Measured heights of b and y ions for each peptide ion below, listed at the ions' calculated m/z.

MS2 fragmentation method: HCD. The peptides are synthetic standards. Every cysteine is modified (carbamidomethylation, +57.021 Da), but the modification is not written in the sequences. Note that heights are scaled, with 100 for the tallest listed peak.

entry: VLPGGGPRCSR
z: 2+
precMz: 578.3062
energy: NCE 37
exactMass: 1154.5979
mz: [175.119, 213.160, 262.151, 338.171, 395.193, 422.182, 423.704, 472.230, 528.772, 789.378, 846.400, 943.453, 981.493]
int: [8, 6, 2, 1, 2, 2, 1, 100, 18, 1, 2, 15, 1]
ann: ["y1", "b2", "y2", "y5++", "y7++", "y3", "y8++", "y9++", "y10++", "y7", "y8", "y9", "b10"]

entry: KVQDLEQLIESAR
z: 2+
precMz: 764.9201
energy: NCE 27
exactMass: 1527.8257
mz: [175.119, 228.171, 246.156, 333.188, 356.229, 462.231, 471.256, 575.315, 584.340, 598.830, 651.338, 688.399, 700.873, 713.383, 816.457, 841.441, 945.500, 954.525, 1058.584, 1067.609, 1173.611, 1196.652, 1283.684, 1301.670, 1354.721, 1400.738]
int: [19, 29, 8, 47, 27, 53, 58, 48, 28, 1, 33, 38, 15, 24, 61, 13, 79, 16, 67, 18, 80, 16, 6, 100, 4, 42]
ann: ["y1", "b2", "y2", "y3", "b3", "y4", "b4", "y5", "b5", "b10++", "y11++", "y6", "y12++", "b6", "y7", "b7", "y8", "b8", "y9", "b9", "y10", "b10", "b11", "y11", "b12", "y12"]

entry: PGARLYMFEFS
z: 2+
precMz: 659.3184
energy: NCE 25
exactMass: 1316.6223
mz: [106.050, 253.118, 382.161, 395.207, 468.742, 529.229, 533.263, 606.797, 658.367, 789.408, 936.476, 1065.519]
int: [4, 53, 4, 5, 10, 3, 100, 35, 12, 20, 26, 96]
ann: ["y1", "y2", "y3", "b7++", "b8++", "y4", "b9++", "b10++", "b6", "b7", "b8", "b9"]

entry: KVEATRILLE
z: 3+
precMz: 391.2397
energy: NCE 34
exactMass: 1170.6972
mz: [148.060, 228.171, 261.145, 343.203, 357.213, 399.745, 428.250, 456.287, 512.829, 643.414, 685.399, 798.483, 911.567]
int: [100, 7, 14, 51, 3, 47, 5, 43, 4, 1, 11, 13, 9]
ann: ["y1", "b2", "y2", "b6++", "b3", "b7++", "b4", "b8++", "b9++", "y5", "b6", "b7", "b8"]

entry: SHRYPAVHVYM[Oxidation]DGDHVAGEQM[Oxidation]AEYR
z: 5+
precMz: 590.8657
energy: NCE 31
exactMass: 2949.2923
mz: [175.119, 321.161, 338.182, 343.152, 356.680, 406.214, 467.225, 474.744, 524.278, 538.262, 585.266, 594.599, 605.809, 627.621, 651.300, 670.308, 679.327, 685.297, 713.322, 736.841, 756.008, 811.421, 822.865, 857.374, 891.394]
int: [12, 8, 52, 9, 6, 4, 47, 38, 20, 100, 40, 37, 8, 22, 23, 28, 5, 17, 60, 11, 25, 18, 11, 5, 18]
ann: ["y1", "b5++", "y2", "y5++", "b6++", "b7++", "y3", "b8++", "b9++", "y4", "y10++", "b15+++", "b10++", "b16+++", "b17+++", "b18+++", "b11++", "y5", "b19+++", "b12++", "b20+++", "b7", "b14++", "y22+++", "b15++"]